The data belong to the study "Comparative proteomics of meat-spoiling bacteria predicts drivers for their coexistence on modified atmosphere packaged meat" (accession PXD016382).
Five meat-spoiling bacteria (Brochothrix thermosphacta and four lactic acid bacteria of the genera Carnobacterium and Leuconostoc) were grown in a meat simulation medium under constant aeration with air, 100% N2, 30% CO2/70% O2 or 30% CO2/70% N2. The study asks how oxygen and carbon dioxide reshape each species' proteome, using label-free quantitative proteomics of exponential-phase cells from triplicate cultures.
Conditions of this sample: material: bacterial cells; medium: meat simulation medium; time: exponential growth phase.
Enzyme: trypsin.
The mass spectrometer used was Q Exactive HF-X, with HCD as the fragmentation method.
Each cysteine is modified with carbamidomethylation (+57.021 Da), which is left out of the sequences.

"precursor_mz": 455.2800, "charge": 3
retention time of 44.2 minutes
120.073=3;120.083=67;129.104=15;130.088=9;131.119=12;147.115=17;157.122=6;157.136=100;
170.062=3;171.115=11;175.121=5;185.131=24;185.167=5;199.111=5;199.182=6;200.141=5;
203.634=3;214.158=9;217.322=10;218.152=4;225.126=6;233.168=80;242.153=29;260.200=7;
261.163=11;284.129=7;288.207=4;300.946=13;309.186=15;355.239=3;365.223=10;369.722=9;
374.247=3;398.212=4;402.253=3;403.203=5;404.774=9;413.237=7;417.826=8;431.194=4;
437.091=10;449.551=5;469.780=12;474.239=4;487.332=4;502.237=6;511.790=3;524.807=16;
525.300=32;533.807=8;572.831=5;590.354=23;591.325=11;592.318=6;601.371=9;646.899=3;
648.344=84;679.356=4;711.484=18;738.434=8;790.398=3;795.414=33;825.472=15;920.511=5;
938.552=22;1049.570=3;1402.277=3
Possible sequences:
- AIIQLSHNLNIK [99%]
Formula: C61H106N18O17
Share of listed intensity explained: 38%
Backbone bonds with an ion: 11 of 11
Protein: EAL domain-containing protein (CKN69_05685, A0A7Z8CYS3)
Protein positions: 199-210
Residues whose order the peaks leave open: none
Peak assignments: {"157.136": "a2", "525.300": "y9-NH3^2", "185.131": "b2", "590.354": "y10^2", "938.552": "y8", "147.115": "y1", "524.807": "y9-H2O^2", "825.472": "y7", "129.104": "y1-H2O", "469.780": "y8^2", "601.371": "y5", "130.088": "y1-NH3", "369.722": "y6^2", "738.434": "y6", "533.807": "y9^2", "260.200": "y2", "413.237": "y7^2", "487.332": "y4", "646.899": "y11^2", "374.247": "y3", "355.239": "internal-IIQ"}